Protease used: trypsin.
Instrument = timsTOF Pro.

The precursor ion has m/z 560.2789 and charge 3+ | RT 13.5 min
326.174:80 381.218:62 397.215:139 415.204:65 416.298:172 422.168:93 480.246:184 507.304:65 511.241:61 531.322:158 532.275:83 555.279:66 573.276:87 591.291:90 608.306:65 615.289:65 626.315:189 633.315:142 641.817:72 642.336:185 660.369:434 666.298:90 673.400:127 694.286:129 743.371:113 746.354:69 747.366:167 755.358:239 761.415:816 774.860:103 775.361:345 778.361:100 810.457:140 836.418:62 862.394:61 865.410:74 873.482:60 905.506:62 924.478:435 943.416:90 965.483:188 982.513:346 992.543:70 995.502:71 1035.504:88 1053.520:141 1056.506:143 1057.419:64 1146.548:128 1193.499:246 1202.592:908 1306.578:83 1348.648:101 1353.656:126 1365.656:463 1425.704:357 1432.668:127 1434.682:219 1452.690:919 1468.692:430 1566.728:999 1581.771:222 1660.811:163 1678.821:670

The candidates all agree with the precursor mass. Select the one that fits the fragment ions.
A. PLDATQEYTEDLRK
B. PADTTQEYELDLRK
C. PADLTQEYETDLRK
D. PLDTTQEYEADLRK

Answer: A

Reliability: 99%
Ion assignments: y6 (761.415); precursor (1678.821); y7 (924.478); y5 (660.369); y12 (1468.692); b7 (755.358); y13 (1581.771); b6 (626.315); b5-H2O (480.246); y3 (416.298); y4 (531.322); y8 (1053.520); y11 (1353.656); y9^2+ (591.291); y8-H2O (1035.504); b3 (326.174); y10^2+ (641.817); b6-H2O (608.306)